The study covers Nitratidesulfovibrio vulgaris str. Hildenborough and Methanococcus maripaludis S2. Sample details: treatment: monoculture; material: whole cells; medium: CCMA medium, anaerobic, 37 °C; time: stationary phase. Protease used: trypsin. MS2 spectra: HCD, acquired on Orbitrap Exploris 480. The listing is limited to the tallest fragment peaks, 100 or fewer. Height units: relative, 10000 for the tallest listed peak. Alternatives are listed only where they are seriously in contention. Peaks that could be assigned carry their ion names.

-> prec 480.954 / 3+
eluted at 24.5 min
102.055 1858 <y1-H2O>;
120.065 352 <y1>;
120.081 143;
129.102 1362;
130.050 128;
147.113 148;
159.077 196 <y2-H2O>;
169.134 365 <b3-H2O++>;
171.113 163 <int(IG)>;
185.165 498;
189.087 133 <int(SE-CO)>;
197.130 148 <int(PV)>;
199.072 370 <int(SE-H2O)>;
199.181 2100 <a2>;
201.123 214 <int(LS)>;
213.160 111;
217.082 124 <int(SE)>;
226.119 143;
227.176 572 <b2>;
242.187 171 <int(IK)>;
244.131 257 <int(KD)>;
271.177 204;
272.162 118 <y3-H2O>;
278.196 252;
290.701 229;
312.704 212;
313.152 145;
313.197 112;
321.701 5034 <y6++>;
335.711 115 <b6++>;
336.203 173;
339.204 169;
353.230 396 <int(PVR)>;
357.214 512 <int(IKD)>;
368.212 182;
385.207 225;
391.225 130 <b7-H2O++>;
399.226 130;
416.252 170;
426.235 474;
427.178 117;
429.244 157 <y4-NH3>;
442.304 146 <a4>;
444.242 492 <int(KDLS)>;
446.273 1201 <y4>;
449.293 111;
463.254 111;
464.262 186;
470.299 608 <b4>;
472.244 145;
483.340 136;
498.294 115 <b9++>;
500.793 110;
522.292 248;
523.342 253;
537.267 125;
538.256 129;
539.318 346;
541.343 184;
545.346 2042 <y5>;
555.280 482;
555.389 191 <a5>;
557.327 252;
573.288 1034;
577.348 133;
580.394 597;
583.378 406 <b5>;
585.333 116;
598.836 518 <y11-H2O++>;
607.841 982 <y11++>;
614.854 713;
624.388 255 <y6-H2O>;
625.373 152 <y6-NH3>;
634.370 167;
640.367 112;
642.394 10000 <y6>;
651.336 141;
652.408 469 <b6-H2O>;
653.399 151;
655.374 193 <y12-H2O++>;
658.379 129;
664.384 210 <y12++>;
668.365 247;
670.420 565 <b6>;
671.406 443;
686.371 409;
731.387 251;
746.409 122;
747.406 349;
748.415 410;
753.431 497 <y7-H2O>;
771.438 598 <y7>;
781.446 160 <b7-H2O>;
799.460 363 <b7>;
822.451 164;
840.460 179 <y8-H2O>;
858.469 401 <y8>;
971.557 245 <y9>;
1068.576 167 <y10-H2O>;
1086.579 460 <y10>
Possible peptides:
* LIKDLSEPVRIGT: 99%
Molecular formula: C64H113N17O20; Explained intensity: 72%; From protein: L-aspartate dehydrogenase (nadX, Q6LZ92); Position in protein: 255-267; Neutral mass: 1439.840 Da; Residues whose order the peaks leave open: R10-G12